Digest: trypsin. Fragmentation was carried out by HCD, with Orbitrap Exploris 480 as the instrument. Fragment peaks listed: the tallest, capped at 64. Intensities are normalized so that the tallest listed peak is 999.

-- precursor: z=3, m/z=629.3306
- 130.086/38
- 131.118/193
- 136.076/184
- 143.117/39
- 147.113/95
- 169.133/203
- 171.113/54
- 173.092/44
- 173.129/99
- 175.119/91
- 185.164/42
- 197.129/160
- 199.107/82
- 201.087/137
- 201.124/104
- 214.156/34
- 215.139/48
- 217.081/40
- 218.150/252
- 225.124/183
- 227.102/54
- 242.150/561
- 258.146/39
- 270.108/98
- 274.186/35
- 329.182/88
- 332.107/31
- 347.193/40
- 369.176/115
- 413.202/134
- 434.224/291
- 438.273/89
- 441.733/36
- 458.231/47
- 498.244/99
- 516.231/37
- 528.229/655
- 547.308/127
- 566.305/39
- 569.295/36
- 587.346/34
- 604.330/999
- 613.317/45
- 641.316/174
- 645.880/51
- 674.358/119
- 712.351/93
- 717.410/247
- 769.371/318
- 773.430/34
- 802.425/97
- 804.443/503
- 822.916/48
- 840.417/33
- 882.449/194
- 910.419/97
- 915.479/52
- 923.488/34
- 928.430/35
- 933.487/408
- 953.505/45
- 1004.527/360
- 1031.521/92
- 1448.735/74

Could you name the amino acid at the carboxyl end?
Lysine (K)

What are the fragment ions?
mz,ion
604.33,y6
528.23,int(PVTDD)
242.15,b2
804.44,y8
933.49,y9
1004.53,y10
769.37,b7
434.22,y4
218.15,y2
717.41,y7
169.13,int(PV-CO)
882.45,b8
225.12,b2-NH3
641.32,int(PVTDDI)
197.13,int(PV)
201.09,int(AE)
413.20,int(PVTD)
547.31,y5
201.12,y2-NH3
147.11,y1
438.27,b4
329.18,y3-H2O
171.11,int(LG)
915.48,y9-H2O
822.92,y16^2
173.09,int(AE-CO)
217.08,int(TD)
347.19,y3
258.15,int(SLG)
143.12,int(LG-CO)
130.09,y1-NH3
214.16,a2
332.11,int(TDD)

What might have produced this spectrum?
  IQPVTDDIAESLGLSEAK: 99%

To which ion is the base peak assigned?
m/z: 604.330 | Ion: y6 | Description: the last 6 residues (GLSEAK), charge 1+

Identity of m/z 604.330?
The peak at m/z 604.330 belongs to y6, i.e. the last 6 residues (GLSEAK), charge 1+.

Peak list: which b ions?
b2, b4, b7 and b8.

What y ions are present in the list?
y1, y2, y3, y4, y5, y6, y7, y8, y9, y10 and y16.